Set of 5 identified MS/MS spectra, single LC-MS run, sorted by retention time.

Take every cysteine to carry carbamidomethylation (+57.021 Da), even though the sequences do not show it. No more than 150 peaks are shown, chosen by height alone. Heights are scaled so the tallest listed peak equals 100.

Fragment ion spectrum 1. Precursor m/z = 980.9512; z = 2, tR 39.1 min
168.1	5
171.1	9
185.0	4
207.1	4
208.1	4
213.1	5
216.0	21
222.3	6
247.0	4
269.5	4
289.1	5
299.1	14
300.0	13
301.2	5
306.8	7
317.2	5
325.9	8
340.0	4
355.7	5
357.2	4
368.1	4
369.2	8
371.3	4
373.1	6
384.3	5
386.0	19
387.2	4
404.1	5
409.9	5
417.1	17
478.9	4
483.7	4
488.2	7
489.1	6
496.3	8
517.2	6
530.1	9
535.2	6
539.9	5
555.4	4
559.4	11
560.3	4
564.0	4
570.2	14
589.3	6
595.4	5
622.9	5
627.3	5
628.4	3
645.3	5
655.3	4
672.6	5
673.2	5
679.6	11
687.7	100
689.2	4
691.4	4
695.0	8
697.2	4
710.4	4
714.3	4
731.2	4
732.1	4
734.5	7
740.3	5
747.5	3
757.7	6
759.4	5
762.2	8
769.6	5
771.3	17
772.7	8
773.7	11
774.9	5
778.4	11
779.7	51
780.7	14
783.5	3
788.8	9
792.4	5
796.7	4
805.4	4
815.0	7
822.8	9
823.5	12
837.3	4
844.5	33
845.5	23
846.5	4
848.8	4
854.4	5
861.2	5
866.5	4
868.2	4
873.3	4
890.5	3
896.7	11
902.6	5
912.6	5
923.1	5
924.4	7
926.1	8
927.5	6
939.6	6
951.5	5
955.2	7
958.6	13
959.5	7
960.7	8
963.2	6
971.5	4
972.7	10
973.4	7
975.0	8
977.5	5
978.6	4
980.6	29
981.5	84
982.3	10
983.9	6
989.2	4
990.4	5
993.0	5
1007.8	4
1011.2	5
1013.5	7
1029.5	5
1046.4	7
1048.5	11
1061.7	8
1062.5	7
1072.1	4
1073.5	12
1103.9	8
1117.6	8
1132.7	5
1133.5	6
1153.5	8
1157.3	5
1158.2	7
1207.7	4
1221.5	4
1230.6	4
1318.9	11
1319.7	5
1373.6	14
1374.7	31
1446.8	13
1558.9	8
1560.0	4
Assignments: 687.7 is y13++; 779.7 is y15++; 844.5 is y8; 1374.7 is a14; 216.0 is b2; 386.0 is b4-H2O; 417.1 is y3; 1373.6 is y13; 570.2 is b6-H2O; 299.1 is b3-H2O; 958.6 is y9; 559.4 is y5; 1117.6 is b11; 488.2 is y4; 959.5 is y9 M+1; 317.2 is b3; 404.1 is b4
Proposed sequence: SQTSPSPGFNNPGMAAQNR
Confidence: secure, 99%

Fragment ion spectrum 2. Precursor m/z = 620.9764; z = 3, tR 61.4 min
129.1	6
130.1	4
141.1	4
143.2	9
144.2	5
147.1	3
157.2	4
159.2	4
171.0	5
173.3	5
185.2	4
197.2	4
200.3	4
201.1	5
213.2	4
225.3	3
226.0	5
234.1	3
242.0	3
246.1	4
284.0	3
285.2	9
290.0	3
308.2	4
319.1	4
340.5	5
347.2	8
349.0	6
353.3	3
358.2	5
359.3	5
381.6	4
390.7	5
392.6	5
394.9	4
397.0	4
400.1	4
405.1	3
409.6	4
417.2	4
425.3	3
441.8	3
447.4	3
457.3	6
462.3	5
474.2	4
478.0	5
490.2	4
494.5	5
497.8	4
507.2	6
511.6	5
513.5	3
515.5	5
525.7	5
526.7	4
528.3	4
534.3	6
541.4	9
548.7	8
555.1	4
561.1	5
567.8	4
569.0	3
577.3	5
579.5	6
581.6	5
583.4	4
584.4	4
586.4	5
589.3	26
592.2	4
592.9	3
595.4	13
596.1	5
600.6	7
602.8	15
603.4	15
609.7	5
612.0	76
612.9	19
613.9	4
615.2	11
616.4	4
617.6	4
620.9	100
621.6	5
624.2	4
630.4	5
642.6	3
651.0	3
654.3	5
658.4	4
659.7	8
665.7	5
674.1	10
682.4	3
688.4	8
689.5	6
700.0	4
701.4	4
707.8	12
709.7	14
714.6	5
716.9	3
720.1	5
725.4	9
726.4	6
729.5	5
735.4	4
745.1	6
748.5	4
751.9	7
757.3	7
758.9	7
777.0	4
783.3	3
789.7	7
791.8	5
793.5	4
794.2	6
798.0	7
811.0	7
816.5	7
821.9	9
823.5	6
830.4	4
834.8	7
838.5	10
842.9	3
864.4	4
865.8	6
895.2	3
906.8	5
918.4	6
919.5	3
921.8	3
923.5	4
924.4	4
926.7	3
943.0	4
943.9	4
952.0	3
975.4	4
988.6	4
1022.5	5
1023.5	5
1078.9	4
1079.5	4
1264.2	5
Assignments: 589.3 is y5; 615.2 is p-H2O+++; 143.2 is a2 or b3++; 285.2 is b3; 688.4 is y6; 457.3 is b5; 918.4 is y8; 171.0 is b2; 528.3 is b6; 417.2 is y3; 919.5 is y8 M+1
Proposed sequence: AVNATALAACETVGDIER
Confidence: probable, 90%

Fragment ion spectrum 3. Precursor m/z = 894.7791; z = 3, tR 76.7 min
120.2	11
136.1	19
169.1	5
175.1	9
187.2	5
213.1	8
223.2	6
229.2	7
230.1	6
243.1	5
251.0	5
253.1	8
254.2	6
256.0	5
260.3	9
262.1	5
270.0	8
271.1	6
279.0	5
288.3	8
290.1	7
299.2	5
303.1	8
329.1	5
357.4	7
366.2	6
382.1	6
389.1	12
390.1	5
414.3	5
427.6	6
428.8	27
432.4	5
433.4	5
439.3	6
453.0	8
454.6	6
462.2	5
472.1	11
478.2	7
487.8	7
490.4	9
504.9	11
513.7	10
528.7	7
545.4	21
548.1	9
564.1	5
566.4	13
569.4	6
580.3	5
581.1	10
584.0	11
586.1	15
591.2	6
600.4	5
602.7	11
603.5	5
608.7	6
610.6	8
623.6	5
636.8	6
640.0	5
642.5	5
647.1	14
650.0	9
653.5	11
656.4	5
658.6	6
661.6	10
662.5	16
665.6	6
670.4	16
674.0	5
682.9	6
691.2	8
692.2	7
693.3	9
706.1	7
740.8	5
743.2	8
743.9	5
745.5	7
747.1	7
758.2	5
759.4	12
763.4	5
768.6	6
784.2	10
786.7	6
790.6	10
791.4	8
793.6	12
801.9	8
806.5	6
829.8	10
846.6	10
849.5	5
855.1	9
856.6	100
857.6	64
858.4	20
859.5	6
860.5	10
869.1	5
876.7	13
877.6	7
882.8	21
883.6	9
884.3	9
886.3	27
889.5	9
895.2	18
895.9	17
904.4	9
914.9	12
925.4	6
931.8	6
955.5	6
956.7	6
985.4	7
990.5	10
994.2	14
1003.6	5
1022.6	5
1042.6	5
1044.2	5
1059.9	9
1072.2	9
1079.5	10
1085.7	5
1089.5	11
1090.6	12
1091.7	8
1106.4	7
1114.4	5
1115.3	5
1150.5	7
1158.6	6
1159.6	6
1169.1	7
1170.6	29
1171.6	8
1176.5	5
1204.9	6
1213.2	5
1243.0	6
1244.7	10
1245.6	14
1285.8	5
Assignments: 856.6 is y7; 857.6 is y7 M+1; 428.8 is y7++; 545.4 is y4; 136.1 is imm(Y); 670.4 is b11++; 759.4 is y6; 120.2 is imm(F); 1089.5 is b9 or y18++; 990.5 is b8; 1244.7 is y10; 175.1 is y1; 303.1 is y2; 955.5 is y8; 432.4 is y3; 1176.5 is b10
Proposed sequence: IFDERNQSVSYVCEVPTILEQR
Confidence: secure, 98%

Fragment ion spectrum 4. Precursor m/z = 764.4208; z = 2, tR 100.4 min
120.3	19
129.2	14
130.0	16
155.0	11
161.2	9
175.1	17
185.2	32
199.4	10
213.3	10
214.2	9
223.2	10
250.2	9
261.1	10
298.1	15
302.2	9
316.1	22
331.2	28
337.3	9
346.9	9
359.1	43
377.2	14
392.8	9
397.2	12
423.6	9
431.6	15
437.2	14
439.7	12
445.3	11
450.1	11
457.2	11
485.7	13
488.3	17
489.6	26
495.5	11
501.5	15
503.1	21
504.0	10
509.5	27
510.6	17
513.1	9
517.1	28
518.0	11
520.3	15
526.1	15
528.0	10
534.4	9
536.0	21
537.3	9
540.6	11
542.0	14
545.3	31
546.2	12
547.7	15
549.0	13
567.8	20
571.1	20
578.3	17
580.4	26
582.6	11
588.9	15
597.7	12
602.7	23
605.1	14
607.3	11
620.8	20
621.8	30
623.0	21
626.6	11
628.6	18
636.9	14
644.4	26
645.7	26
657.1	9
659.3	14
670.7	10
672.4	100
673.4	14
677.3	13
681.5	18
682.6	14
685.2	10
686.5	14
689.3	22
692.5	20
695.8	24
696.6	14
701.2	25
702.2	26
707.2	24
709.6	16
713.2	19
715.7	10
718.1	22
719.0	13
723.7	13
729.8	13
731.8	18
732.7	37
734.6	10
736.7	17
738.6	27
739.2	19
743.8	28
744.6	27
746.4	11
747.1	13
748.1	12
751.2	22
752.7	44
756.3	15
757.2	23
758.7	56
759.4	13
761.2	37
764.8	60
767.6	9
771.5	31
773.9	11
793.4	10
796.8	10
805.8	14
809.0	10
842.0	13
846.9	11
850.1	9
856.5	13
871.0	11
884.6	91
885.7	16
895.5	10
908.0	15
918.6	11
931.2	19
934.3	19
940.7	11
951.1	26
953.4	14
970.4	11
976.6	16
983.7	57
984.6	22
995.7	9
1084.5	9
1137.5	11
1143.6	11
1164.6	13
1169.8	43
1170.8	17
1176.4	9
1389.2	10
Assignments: 672.4 is y6; 884.6 is y8; 983.7 is y9; 1169.8 is y10; 359.1 is b4; 545.3 is b5; 771.5 is y7; 331.2 is a4; 644.4 is b6; 984.6 is y9 M+1; 120.3 is imm(F); 1170.8 is y10 M+1; 175.1 is y1; 885.7 is y8 M+1; 673.4 is y6 M+1; 856.5 is b8; 546.2 is b5 M+1
Proposed sequence: GPGFWVLVPLATDR
Confidence: secure, 99%

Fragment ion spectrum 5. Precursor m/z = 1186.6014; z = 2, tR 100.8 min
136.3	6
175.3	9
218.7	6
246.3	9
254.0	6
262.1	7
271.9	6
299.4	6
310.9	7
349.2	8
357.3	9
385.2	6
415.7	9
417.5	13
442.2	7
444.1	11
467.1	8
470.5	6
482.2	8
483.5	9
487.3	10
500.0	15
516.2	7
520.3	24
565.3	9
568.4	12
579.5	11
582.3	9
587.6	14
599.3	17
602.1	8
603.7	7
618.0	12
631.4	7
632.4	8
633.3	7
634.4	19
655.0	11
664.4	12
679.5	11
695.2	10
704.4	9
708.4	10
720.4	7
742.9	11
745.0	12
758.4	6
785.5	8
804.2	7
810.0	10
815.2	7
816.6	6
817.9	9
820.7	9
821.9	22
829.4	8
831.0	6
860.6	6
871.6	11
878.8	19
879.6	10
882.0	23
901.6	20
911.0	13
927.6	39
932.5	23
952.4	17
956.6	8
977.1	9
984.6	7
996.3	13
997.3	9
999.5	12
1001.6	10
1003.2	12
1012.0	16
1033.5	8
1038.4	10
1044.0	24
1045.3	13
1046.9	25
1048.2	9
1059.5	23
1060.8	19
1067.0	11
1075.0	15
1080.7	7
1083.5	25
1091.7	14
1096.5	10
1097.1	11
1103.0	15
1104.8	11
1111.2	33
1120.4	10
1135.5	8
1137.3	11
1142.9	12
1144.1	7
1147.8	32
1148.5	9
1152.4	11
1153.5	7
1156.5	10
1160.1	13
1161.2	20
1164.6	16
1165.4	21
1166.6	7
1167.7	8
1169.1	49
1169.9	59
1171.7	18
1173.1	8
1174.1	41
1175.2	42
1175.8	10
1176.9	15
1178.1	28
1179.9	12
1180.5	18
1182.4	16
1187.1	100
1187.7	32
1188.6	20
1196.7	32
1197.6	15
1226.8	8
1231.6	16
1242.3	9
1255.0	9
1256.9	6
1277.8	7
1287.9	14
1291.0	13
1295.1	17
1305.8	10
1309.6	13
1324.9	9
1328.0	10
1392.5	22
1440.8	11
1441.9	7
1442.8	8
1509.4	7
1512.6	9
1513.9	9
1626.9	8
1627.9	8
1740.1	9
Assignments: 1196.7 is y11; 520.3 is b5; 932.5 is b9; 1059.5 is y10; 821.9 is b16++; 1197.6 is y11 M+1; 1309.6 is y12; 1440.8 is y13; 175.3 is y1; 1627.9 is y15 M+1; 1626.9 is y15; 1441.9 is y13 M+1
Proposed sequence: AYADVLIDAMIHGASNEALLER
Confidence: probable, 90%

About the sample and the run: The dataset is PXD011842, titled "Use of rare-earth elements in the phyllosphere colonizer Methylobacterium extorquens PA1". Species of origin: Methylorubrum extorquens PA1. Conditions of this sample: strain: PA1; material: bacterial cells; setting: in planta (Arabidopsis thaliana phyllosphere). Protease for the digest: trypsin. Run on Orbitrap Fusion, fragmented with HCD. MS2 resolution: low (0.5 m/z tolerance).